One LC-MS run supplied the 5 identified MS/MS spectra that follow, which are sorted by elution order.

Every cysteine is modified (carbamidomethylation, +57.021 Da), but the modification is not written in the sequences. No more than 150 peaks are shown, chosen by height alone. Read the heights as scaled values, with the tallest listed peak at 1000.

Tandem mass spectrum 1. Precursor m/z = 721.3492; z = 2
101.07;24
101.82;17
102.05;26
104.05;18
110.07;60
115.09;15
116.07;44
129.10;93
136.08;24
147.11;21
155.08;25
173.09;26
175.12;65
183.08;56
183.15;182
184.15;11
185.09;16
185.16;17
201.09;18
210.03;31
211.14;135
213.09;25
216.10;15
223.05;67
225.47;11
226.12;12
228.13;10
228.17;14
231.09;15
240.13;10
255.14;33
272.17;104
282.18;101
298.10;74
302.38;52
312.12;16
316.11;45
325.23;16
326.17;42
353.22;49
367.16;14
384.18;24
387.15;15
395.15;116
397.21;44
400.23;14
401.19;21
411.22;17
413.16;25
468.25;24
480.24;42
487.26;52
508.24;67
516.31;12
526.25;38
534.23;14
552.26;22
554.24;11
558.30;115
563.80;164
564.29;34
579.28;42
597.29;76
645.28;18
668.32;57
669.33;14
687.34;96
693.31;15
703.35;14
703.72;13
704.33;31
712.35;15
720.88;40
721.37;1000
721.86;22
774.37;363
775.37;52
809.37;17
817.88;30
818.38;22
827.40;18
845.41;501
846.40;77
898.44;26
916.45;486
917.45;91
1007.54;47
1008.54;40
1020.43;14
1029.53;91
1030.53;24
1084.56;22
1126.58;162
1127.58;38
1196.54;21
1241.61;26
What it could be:
#1 EADPLAASEASQPR, probability 0.90
Molecular formula: C59H96N18O24; Precursor error: -0.4 ppm; Order not fixed by the main ion series: E1-A2
Fragment assignments: 101.07 (Imm-Q), 102.05 (a1), 173.09 (a2), 175.12 (y1), 183.08 (b2-18), 183.15 (int PL-28), 184.15 (int PL-28 isotope), 185.09 (int DP-28), 201.09 (b2), 211.14 (int PL), 213.09 (int DP), 216.10 (int SQ), 226.12 (int QP), 255.14 (y2-17), 272.17 (y2), 282.18 (int PLA), 298.10 (b3-18), 316.11 (b3), 326.17 (int DPL), 353.22 (int PLAA), 395.15 (b4-18), 397.21 (int ADPL), 400.23 (y3), 413.16 (b4), 487.26 (y4), 508.24 (b5-18), 526.25 (b5), 558.30 (y5), 563.80 (y11^2+), 564.29 (y11^2+ isotope), 579.28 (b6-18), 597.29 (b6), 668.32 (b7), 669.33 (b7 isotope), 687.34 (y6), 774.37 (y7), 775.37 (y7 isotope), 827.40 (y8-18), 845.41 (y8), 846.40 (y8 isotope), 898.44 (y9-18), 916.45 (y9), 917.45 (y9 isotope), 1029.53 (y10), 1030.53 (y10 isotope), 1126.58 (y11), 1127.58 (y11 isotope), 1241.61 (y12)

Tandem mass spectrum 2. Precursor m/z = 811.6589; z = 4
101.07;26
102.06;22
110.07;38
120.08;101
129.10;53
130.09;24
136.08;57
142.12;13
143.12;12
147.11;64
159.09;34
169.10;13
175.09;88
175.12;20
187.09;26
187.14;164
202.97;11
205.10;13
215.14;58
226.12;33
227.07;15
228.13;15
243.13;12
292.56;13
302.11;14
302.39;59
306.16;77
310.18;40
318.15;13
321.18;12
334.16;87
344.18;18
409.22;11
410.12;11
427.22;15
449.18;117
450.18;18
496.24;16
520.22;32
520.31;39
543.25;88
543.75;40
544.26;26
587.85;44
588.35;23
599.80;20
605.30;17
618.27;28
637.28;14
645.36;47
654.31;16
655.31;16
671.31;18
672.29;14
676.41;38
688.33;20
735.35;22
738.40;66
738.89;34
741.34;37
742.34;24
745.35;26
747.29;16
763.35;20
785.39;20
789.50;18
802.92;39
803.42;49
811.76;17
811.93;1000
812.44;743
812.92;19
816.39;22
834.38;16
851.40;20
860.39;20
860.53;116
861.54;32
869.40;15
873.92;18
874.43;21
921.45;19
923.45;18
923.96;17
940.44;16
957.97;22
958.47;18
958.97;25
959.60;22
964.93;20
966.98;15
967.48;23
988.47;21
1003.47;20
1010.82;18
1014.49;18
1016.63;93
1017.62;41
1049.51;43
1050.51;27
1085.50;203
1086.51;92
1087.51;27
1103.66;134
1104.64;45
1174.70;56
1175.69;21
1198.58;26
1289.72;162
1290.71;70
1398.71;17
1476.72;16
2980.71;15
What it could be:
#1 TIETFAKEEPKEDIDVSILPQLEHCSSK, probability 0.99
Molecular formula: C141H227N35O50S; Precursor error: +1.5 ppm; Order not fixed by the main ion series: T1-I2, T4-E9, P10-I14, H24-C25
Fragment assignments: 101.07 (Imm-Q), 102.06 (Imm-E), 110.07 (Imm-H), 120.08 (Imm-F), 129.10 (y1-18), 130.09 (y1-17), 147.11 (y1), 187.14 (a2), 215.14 (b2), 321.18 (y3), 344.18 (b3), 427.22 (b4-18), 543.25 (y9^2+), 543.75 (y9^2+ isotope), 544.26 (y9^2+ 2nd isotope), 599.80 (y10^2+), 605.30 (int PQLEH), 618.27 (y5), 747.29 (y6), 816.39 (b14^2+), 860.39 (y7), 873.92 (b15^2+), 874.43 (b15^2+ isotope), 923.45 (b16^2+), 923.96 (b16^2+ isotope), 957.97 (b17-18^2+), 958.47 (b17-18^2+ isotope), 958.97 (b17-18^2+ 2nd isotope), 966.98 (b17^2+), 967.48 (y25^3+), 988.47 (y8), 1014.49 (b18-18^2+), 1049.51 (b9), 1050.51 (b9 isotope), 1085.50 (y9), 1086.51 (y9 isotope), 1087.51 (y9 2nd isotope), 1198.58 (y10), 1398.71 (y12)
Likely co-fragmented peptide: FWDASGVALRPLYK (2+, m/z 811.94): 310.18 (y2), 334.16 (b2), 449.18 (b3), 520.22 (b4), 520.31 (y4), 676.41 (y5), 789.50 (y6), 834.38 (b8), 860.53 (y7), 959.60 (y8), 1016.63 (y9), 1103.66 (y10), 1174.70 (y11), 1289.72 (y12)

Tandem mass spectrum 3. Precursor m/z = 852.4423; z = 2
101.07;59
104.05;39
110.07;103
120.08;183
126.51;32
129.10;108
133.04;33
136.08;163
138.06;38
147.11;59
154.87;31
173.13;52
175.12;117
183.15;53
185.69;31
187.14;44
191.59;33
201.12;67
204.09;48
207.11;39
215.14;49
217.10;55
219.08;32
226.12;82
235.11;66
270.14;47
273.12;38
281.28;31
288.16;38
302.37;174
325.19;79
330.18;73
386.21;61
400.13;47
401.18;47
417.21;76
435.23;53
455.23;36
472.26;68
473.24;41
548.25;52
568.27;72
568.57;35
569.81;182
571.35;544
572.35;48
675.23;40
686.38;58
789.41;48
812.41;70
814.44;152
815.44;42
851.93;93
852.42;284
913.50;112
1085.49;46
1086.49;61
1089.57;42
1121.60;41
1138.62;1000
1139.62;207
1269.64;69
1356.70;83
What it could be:
#1 FSLSMPQVQDPSLVR, probability 0.99
Molecular formula: C75H122N20O23S; Precursor error: -0.7 ppm; Order not fixed by the main ion series: F1-S2, P6-Q7, P11-V14
Fragment assignments: 101.07 (Imm-Q), 104.05 (Imm-M), 120.08 (Imm-F), 173.13 (int SL-28), 175.12 (y1), 201.12 (int SL), 207.11 (a2), 217.10 (b2-18), 219.08 (int SM), 226.12 (int PQ), 235.11 (b2), 270.14 (int SLS-18), 288.16 (int SLS), 325.19 (int PQV), 330.18 (b3-18), 417.21 (b4-18), 435.23 (b4), 548.25 (b5-18), 568.27 (int PQVQD), 569.81 (y10^2+), 571.35 (y5), 572.35 (y5 isotope), 686.38 (y6), 814.44 (y7), 815.44 (y7 isotope), 913.50 (y8), 1121.60 (y10-17), 1138.62 (y10), 1139.62 (y10 isotope), 1269.64 (y11), 1356.70 (y12)

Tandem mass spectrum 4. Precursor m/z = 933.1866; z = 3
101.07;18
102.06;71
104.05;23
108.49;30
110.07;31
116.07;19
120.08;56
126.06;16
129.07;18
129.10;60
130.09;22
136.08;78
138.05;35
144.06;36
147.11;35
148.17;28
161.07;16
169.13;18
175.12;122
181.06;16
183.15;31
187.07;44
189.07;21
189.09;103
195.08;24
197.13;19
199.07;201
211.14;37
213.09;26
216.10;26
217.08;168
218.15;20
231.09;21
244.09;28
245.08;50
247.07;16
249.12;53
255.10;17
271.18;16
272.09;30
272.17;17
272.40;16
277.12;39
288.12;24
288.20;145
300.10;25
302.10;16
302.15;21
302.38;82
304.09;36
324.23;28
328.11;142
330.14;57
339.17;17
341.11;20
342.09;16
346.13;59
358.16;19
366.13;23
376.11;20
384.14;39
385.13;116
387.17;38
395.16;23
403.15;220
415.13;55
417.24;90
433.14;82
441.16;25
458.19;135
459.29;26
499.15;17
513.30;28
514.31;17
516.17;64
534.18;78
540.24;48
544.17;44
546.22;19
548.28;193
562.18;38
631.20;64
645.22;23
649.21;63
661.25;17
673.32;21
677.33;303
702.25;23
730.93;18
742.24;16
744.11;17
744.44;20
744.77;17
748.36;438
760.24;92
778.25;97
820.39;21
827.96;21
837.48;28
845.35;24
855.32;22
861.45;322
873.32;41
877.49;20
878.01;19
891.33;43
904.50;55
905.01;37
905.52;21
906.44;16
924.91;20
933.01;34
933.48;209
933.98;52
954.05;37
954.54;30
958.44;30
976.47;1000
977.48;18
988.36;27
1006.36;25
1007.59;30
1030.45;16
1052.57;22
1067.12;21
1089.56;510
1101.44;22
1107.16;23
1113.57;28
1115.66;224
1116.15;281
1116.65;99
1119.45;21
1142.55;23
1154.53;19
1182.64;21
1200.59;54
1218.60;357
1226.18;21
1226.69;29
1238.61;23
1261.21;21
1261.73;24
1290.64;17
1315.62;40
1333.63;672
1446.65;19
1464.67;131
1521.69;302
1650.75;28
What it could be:
#1 EFAGYPLLVPRPYHSLNAITVLQAK, probability 0.90
Molecular formula: C132H205N33O34; Precursor error: +1.9 ppm; Order not fixed by the main ion series: E1-F2, A3-Y5, P10-V21, L22-Q23
Fragment assignments: 101.07 (Imm-Q), 102.06 (a1), 110.07 (Imm-H), 120.08 (Imm-F), 129.10 (y1-18), 130.09 (y1-17), 136.08 (Imm-Y), 147.11 (y1), 218.15 (y2), 249.12 (a2), 271.18 (y5-17^2+), 277.12 (b2), 330.14 (b3-18), 387.17 (b4-18), 459.29 (y4), 904.50 (y16^2+), 905.01 (y16^2+ isotope), 905.52 (y16^2+ 2nd isotope), 954.05 (y17^2+), 954.54 (y17^2+ isotope), 1067.12 (y19^2+), 1107.16 (y20-17^2+), 1115.66 (y20^2+), 1116.15 (y20^2+ isotope), 1116.65 (y20^2+ 2nd isotope), 1261.21 (y23^2+)
Likely co-fragmented peptide: DTEGMDEIDLAEMELR (2+, m/z 933.91): 175.12 (y1), 217.08 (b2), 288.20 (y2), 346.13 (b3), 403.15 (b4), 417.24 (y3), 534.18 (b5), 548.28 (y4), 649.21 (b6), 677.33 (y5), 748.36 (y6), 778.25 (b7), 861.45 (y7), 891.33 (b8), 976.47 (y8), 1006.36 (b9), 1089.56 (y9), 1119.45 (b10), 1218.60 (y10), 1333.63 (y11), 1464.67 (y12), 1521.69 (y13)

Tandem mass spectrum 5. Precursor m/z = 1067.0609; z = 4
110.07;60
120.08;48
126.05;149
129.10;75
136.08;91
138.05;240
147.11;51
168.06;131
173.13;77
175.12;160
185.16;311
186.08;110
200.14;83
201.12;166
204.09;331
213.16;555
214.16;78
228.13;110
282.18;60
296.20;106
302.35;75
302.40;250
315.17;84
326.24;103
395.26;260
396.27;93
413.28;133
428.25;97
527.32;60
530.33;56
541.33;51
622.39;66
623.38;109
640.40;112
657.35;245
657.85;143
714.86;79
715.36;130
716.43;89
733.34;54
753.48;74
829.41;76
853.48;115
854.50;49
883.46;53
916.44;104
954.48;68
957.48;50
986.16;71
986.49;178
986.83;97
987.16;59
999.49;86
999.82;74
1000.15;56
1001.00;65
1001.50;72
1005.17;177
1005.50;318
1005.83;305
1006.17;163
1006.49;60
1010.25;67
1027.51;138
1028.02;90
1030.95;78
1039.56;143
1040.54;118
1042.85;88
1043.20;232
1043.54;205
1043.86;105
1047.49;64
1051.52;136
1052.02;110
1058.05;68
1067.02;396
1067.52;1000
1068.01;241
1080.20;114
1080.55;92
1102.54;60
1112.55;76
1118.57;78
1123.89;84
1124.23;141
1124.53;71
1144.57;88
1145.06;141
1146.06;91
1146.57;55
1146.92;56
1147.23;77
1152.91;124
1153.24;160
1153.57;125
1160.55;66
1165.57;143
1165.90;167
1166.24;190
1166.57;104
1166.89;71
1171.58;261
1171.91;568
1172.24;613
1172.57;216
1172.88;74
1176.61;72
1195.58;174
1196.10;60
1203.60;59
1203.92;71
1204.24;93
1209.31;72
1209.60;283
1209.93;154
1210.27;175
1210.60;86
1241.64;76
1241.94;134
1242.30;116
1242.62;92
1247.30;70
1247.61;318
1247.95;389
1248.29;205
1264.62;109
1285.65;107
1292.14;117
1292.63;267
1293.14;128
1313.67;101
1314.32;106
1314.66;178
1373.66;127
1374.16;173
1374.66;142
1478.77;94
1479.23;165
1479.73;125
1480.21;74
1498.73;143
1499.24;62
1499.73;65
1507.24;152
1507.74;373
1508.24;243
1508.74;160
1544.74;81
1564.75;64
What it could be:
#1 LVLSLNLGSNQLGPIYGHTSVTSGSLLDDHHWHSVLIER, probability 0.99
Molecular formula: C190H298N54O58; Precursor error: +2.7 ppm; Order not fixed by the main ion series: L1-V2, G8-Q11, P14-I15, G17-T19, S20-V21, G24-D28, S34-V35, L36-E38
Fragment assignments: 110.07 (Imm-H), 136.08 (Imm-Y), 175.12 (y1), 185.16 (a2), 213.16 (b2), 214.16 (b2 isotope), 315.17 (int SLN), 326.24 (b3), 395.26 (b4-18), 396.27 (b4-18 isotope), 413.28 (b4), 428.25 (int LSLN), 530.33 (y4), 622.39 (b6-18), 623.38 (b6-17), 640.40 (b6), 657.35 (y10^2+), 657.85 (y10^2+ isotope), 714.86 (y11^2+), 715.36 (y11^2+ isotope), 716.43 (y6), 753.48 (b7), 853.48 (y7), 854.50 (y7 isotope), 957.48 (y16^2+), 986.16 (y26^3+), 986.49 (y26^3+ isotope), 986.83 (y26^3+ 2nd isotope), 987.16 (y26^3+ 3rd isotope), 1001.00 (y17^2+), 1001.50 (y17^2+ isotope), 1005.17 (y27^3+), 1005.50 (y27^3+ isotope), 1005.83 (y27^3+ 2nd isotope), 1006.17 (y27^3+ 3rd isotope), 1039.56 (y8), 1042.85 (y28^3+), 1043.20 (y28^3+ isotope), 1043.54 (y28^3+ 2nd isotope), 1043.86 (y28^3+ 3rd isotope), 1051.52 (y18^2+), 1052.02 (y18^2+ isotope), 1144.57 (y20^2+), 1145.06 (y20^2+ isotope), 1171.58 (y32^3+), 1171.91 (y32^3+ isotope), 1172.24 (y32^3+ 2nd isotope), 1172.57 (y32^3+ 3rd isotope), 1176.61 (y9), 1247.30 (y34^3+), 1292.14 (y23^2+), 1292.63 (y23^2+ isotope), 1293.14 (y23^2+ 2nd isotope), 1313.67 (y10), 1373.66 (y24^2+), 1374.16 (y24^2+ isotope), 1374.66 (y24^2+ 2nd isotope), 1478.77 (y26^2+), 1498.73 (y27-17^2+), 1499.24 (y27-17^2+ isotope), 1499.73 (y27-17^2+ 2nd isotope), 1507.24 (y27^2+), 1507.74 (y27^2+ isotope), 1508.24 (y27^2+ 2nd isotope), 1508.74 (y27^2+ 3rd isotope)

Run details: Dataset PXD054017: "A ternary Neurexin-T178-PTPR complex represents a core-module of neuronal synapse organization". Organisms in this study: Mus musculus and Rattus norvegicus. Sample details: material: brain membrane fraction; treatment: none (input membranes); method: Q Exactive HF-X, HCD top25. The peptides result from digestion with trypsin. Fragmentation was carried out by HCD.